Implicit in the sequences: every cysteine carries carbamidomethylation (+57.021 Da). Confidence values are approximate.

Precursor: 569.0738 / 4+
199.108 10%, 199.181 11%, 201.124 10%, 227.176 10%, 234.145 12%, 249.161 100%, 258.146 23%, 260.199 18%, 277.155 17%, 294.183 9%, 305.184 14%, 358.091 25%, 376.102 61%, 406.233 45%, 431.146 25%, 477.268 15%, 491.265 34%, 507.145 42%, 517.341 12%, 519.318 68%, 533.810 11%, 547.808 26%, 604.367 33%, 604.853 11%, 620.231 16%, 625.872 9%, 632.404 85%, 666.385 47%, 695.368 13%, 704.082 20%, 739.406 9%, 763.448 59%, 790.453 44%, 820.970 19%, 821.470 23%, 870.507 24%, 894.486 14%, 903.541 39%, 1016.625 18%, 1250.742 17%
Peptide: YLSGLVDKFPHLLWSGTVLK [99%]
Theoretical neutral mass: 2272.2620 Da
Precursor error: +1.8 ppm
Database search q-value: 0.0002
Measured neutral mass: 2272.266 Da
Order taken from the database: S3-L5, K8-F9, P10-H11, G16-V18, L19-K20
Ions assigned:
260.199	y2
517.341	y5
604.367	y6
790.453	y7
903.541	y8
1016.625	y9
1250.742	y11
625.872	y11++
763.448	y13++
820.970	y14++
870.507	y15++
666.385	y18+++
704.082	y19+++
277.155	b2
249.161	a2
199.181	LL-CO internal
201.124	LS internal
227.176	LL internal
258.146	LSG internal
821.470	y14++ 13C

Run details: Sample species: Homo sapiens. Sample conditions: strain: HEK-293T; material: cells; genotype: Flag empty vector; treatment: anti-Flag immunoprecipitation; time: 48 h after transfection; extract: Flag M2-agarose pull-down, SDS-PAGE. Digestion: trypsin. The fragmentation method was HCD, and the measurements were made on Orbitrap Fusion Lumos.